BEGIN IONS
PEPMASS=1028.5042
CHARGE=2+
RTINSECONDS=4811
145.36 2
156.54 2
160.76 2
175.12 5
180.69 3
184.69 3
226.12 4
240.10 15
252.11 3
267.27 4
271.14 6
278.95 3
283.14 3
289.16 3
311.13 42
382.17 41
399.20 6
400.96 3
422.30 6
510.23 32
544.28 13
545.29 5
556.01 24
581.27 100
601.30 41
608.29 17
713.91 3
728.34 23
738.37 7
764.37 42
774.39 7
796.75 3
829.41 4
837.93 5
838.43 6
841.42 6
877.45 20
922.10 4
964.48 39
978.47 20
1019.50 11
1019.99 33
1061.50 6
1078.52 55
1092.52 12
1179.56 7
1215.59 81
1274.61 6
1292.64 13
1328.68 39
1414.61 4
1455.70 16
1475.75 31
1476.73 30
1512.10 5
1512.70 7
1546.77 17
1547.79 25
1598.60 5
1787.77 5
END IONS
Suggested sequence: [Gln->pyro-Glu]-QQAAQAFIHNSLYGPGTNR (confidence 99%)
Molecular formula: C90H134N28O28
Calculated monoisotopic mass: 2054.9922 Da
Mass error: +0.8 ppm
Bonds covered: 15 of 18
Neutral mass: 2054.994 Da
Residues the ladder does not order: Q1-Q2, P15-T17
Identified fragments: y(1) 175.12 | b(2) 240.10 | int(HN) 252.11 | int(QAA) 271.14 | a(3) 283.14 | y(2) 289.16 | b(3) 311.13 | b(4) 382.17 | int(QAAQ) 399.20 | b(5) 510.23 | y(5) 544.28 | b(6) 581.27 | y(6) 601.30 | y(11)^2 608.29 | b(7) 728.34 | y(13)^2 738.37 | y(7) 764.37 | y(15)-NH3^2 829.41 | y(15)^2 837.93 | b(8) 841.42 | y(8) 877.45 | y(9) 964.48 | b(9) 978.47 | parent-H2O^2 1019.50 | parent-NH3^2 1019.99 | y(10)-NH3 1061.50 | y(10) 1078.52 | b(10) 1092.52 | b(11) 1179.56 | y(11) 1215.59 | b(12)-H2O 1274.61 | b(12) 1292.64 | y(12) 1328.68 | b(13) 1455.70 | y(13) 1475.75 | b(14) 1512.70 | y(14) 1546.77

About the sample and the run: The sample was taken from Homo sapiens. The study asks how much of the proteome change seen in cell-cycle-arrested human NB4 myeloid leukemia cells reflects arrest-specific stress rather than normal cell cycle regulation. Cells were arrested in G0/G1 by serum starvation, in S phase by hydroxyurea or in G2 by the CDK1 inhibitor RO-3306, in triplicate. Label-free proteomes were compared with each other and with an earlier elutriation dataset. Conditions of this sample: strain: NB4; material: cells; medium: RPMI-1640; method: label-free nanoLC-MS/MS, Q Exactive, Top10 HCD. Protein cleavage by trypsin. Fragment ions were generated by HCD.